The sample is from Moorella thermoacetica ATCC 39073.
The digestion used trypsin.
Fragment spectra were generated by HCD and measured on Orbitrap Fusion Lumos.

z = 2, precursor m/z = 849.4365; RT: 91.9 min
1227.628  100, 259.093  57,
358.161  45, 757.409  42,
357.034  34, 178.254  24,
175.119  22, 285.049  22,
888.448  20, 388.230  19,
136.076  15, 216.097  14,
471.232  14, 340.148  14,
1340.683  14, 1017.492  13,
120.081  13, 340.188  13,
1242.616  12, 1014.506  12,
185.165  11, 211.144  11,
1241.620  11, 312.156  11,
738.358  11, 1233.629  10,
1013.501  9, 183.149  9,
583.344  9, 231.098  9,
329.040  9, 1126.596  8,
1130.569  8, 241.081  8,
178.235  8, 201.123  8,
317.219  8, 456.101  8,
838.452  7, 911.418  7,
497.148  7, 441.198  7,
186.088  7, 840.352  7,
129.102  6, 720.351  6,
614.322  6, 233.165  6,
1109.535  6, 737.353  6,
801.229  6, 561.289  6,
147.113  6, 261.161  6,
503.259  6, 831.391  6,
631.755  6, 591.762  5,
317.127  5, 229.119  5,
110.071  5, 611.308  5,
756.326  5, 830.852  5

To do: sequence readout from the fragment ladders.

Precursor m/z 849.4365 at 2+ works out to 1696.858 Da neutral mass.

y series, read from the C-terminus, beginning at water plus a proton (19.018):
y1 147.113: +128.095 = K
y3 317.219: +170.106 = a mass that would fit A + V, or G + L/I
y5 561.289: +244.070 = a mass that would fit D + E, or M(+15.99) + P
y7 757.409: +196.120 = a mass that would fit P + V
y8 888.448: +131.039 = M
y9 1017.492: +129.044 = E
y10 1130.569: +113.077 = L/I
y11 1227.628: +97.059 = P
Last y ion to whole peptide (MH+): 470.24 = a gap, left open

b ladder from the N-terminus, baseline proton = 1.007:
b2 259.093: +258.086 = tentatively E + E
b3 358.161: +99.068 = V

Between the cleavages of b 358.161 and y 1227.628, by the precursor mass: 113.08 = L/I

The steps fix <gap 258.086>VLPLEM<gap 196.120><gap 244.070><gap 170.106>K, where a mass stands for residues that they leave open. Read L as L or I.

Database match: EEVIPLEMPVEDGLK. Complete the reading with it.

- EE: calculated 258.085, observed 258.086
- PV: calculated 196.121, observed 196.120
- ED: calculated 244.070, observed 244.070
- GL: calculated 170.106, observed 170.106
Its calculated mass is 1696.859 Da, and the precursor gives 1696.858.

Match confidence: 0.99
Fragment annotation: y1-H2O 129.102; y1 147.113; int. IP-CO 183.149; int. EV-CO 201.123; int. IP 211.144; int. EV 229.119; a2 231.098; b2-H2O 241.081; b2 259.093; y3 317.219; b3-H2O 340.148; int. PLE 340.188; b3 358.161; int. PVED 441.198; y5 561.289; y11^2 614.322; y7 757.409; y8 888.448; y9 1017.492; y10 1130.569; y11 1227.628